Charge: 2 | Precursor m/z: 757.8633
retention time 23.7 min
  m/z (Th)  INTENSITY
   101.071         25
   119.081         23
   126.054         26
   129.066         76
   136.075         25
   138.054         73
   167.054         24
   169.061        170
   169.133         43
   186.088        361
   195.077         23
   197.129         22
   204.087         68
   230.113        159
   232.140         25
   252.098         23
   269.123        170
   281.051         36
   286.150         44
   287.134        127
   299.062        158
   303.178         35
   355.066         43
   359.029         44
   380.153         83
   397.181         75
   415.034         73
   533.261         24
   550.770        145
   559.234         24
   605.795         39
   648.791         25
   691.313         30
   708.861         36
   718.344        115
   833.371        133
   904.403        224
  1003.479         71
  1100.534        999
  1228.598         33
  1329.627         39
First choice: no confident match
Precursor neutral mass: 1513.712 Da

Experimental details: Protease: trypsin. The mass spectrometer used was Q Exactive HF, with HCD as the fragmentation method.